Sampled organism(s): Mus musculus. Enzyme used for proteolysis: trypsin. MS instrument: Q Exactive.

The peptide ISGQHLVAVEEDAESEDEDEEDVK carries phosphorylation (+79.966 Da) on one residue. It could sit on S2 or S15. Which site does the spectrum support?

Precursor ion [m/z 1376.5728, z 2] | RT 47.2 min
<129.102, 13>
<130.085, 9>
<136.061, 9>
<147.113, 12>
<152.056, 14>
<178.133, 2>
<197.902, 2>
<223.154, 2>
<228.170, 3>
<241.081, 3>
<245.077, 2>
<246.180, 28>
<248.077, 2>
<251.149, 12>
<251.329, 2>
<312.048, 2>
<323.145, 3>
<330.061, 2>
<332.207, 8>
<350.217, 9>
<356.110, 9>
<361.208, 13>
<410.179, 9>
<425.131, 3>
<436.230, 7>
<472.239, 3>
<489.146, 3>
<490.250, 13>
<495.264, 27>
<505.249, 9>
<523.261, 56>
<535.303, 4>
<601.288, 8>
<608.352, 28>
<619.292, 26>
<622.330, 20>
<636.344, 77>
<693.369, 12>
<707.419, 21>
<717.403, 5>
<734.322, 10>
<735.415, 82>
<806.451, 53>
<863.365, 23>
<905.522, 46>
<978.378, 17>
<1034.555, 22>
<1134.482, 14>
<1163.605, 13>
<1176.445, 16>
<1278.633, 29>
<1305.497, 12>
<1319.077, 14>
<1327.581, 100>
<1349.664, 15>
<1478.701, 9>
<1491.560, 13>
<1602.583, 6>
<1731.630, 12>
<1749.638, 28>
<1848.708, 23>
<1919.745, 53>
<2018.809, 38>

The modification sits at S15, so the peptide is ISGQHLVAVEEDAES(+79.97)EDEDEEDVK. What is seen for b5 at 523.261, b6 at 636.344 and b7 at 735.415 fits S15 and does not fit S2.

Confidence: confident
Peak identities: 129.102 (y1-18) | 130.085 (y1-17) | 147.113 (y1) | 223.154 (int(HL-28)) | 228.170 (y2-18) | 245.077 (int(ED)) | 246.180 (y2) | 251.149 (int(HL)) | 323.145 (int(GQH)) | 350.217 (int(HLV)) | 361.208 (y3) | 410.179 (int(SGQH)) | 436.230 (int(GQHL)) | 472.239 (y4-18) | 489.146 (int(EDED)) | 490.250 (y4) | 495.264 (a5) | 505.249 (b5-18) | 523.261 (b5) | 601.288 (y5-18) | 608.352 (a6) | 619.292 (y5) | 636.344 (b6) | 707.419 (a7) | 717.403 (b7-18) | 734.322 (y6) | 735.415 (b7) | 806.451 (b8) | 863.365 (y7) | 905.522 (b9) | 978.378 (y8) | 1034.555 (b10) | 1163.605 (b11) | 1176.445 (y10-98) | 1278.633 (b12) | 1305.497 (y11-98) | 1327.581 (precursor-98^2+) | 1349.664 (b13) | 1478.701 (b14) | 1491.560 (y13-98) | 1749.638 (y15-98) | 1848.708 (y16-98) | 1919.745 (y17-98) | 2018.809 (b18)